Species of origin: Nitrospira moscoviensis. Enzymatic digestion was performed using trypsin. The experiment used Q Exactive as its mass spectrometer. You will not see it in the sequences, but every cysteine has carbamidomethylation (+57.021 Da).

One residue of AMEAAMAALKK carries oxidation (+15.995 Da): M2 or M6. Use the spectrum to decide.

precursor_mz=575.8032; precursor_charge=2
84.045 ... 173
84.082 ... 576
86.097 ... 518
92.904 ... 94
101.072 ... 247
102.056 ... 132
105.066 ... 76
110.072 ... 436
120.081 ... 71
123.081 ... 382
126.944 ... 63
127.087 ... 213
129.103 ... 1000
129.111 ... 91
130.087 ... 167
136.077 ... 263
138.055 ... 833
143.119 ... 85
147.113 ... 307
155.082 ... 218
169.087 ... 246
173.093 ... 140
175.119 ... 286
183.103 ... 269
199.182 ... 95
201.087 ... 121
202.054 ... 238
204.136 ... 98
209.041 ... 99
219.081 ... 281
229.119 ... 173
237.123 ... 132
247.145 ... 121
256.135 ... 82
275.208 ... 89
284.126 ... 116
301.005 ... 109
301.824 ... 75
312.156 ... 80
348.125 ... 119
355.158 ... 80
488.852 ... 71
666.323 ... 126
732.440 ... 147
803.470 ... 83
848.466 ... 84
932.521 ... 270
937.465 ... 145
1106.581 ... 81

The residue carrying it is M2: AM[Oxidation]EAAMAALKK. Localization to M2 is in line with b2 at 219.081, y7 at 732.440 and y9 at 932.521; localization to M6 is not.

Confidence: 0.99
Assigned peaks: immonium E-H2O (84.045), immonium K-NH3 (84.082), immonium L/I (86.097), immonium E (102.056), y1-H2O (129.103), y1-NH3 (130.087), y1 (147.113), b2-CH4SO (155.082), b2 (219.081), y2 (275.208), b3-CH4SO (284.126), b3 (348.125), y7 (732.440), y8 (803.470), y9 (932.521)